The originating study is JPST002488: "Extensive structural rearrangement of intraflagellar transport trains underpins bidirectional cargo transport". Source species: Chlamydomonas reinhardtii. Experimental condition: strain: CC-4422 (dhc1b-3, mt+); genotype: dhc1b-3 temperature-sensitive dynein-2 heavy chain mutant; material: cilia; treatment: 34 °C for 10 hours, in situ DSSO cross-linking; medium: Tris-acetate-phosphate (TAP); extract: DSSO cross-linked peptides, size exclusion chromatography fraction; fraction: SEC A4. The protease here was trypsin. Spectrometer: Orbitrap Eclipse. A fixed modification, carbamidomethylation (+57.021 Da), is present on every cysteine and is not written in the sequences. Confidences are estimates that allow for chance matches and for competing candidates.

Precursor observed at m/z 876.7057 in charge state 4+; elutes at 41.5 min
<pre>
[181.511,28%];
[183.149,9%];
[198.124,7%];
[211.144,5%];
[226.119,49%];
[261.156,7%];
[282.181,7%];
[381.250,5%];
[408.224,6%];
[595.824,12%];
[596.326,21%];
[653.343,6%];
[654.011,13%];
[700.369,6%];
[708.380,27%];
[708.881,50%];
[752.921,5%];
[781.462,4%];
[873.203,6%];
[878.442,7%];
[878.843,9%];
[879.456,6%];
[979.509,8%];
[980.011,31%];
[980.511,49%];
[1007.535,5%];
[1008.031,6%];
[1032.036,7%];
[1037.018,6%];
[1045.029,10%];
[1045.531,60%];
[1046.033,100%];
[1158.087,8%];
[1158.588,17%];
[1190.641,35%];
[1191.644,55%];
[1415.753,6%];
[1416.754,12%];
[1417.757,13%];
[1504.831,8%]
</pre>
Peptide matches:
- PIAVGDKVPAATFHVPDANGMPQPLTTEQLFGGK: high
Elemental formula: C158H247N41O47S
Theoretical neutral mass: 3502.7919 Da
Intensity explained: 30%
Bonds covered: 11 of 33
Species: Chlamydomonas reinhardtii
Measured neutral mass: 3502.794 Da
Order not shown by the fragments: P1-I2, G5-A18, N19-G20, P22-Q23, P24-L25, T27-L30, G32-K34
Matched peaks:
<pre>
[181.511,28%] <?>;
[183.149,9%] <a2+>;
[198.124,7%] <?>;
[211.144,5%] <b2+>;
[226.119,49%] <?>;
[261.156,7%] <y3+>;
[282.181,7%] <b3+>;
[381.250,5%] <b4+>;
[408.224,6%] <y4+>;
[595.824,12%] <y11++>;
[596.326,21%] <b18+++>;
[653.343,6%] <b20+++>;
[654.011,13%] <?>;
[700.369,6%] <?>;
[708.380,27%] <y13++>;
[708.881,50%] <?>;
[752.921,5%] <?>;
[781.462,4%] <?>;
[873.203,6%] <?>;
[878.442,7%] <?>;
[878.843,9%] <?>;
[879.456,6%] <y8+>;
[979.509,8%] <b20++>;
[980.011,31%] <?>;
[980.511,49%] <y9+>;
[1007.535,5%] <?>;
[1008.031,6%] <?>;
[1032.036,7%] <?>;
[1037.018,6%] <?>;
[1045.029,10%] <b21++>;
[1045.531,60%] <?>;
[1046.033,100%] <?>;
[1158.087,8%] <?>;
[1158.588,17%] <?>;
[1190.641,35%] <y11+>;
[1191.644,55%] <?>;
[1415.753,6%] <y13+>;
[1416.754,12%] <?>;
[1417.757,13%] <?>;
[1504.831,8%] <?>
</pre>